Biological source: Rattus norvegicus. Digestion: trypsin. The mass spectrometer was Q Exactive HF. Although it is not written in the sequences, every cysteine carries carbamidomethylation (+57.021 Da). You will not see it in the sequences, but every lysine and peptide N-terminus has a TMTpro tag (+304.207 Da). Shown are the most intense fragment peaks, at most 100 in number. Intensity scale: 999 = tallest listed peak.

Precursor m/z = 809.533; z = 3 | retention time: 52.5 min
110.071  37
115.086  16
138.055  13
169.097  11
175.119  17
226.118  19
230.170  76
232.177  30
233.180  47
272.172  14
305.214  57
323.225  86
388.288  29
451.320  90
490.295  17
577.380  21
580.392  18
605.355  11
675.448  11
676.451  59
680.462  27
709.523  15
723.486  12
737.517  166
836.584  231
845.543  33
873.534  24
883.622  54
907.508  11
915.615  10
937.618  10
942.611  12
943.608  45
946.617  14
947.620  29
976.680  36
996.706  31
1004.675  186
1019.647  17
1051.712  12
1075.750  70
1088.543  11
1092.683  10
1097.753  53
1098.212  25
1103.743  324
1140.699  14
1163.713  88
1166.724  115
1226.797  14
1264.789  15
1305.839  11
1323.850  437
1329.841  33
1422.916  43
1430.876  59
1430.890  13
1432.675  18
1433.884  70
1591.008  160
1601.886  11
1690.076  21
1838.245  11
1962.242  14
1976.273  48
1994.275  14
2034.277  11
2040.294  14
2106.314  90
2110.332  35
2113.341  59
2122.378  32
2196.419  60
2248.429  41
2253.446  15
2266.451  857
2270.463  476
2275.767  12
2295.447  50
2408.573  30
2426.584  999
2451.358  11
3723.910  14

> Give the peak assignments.
451.32	y1
883.62	y2
996.71	y3
1097.75	y4
1226.80	y5
1323.85	y6
1422.92	y7
1591.01	y9
1690.08	y10
845.54	y10++
737.52	b1
836.58	b2
1004.68	b4
1103.74	b5
1329.84	b7
1430.89	b8
1976.27	b10
1305.84	y6-H2O
709.52	a1
976.68	a4
1075.75	a5
2426.58	prec
873.53	internal PETLK
305.21	cleaved tag

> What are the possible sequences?
KVPAVPETLKK
Confidence in the match: 99%
Also possible: none found

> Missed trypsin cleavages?
Yes: after K1 and K10 (2 in all).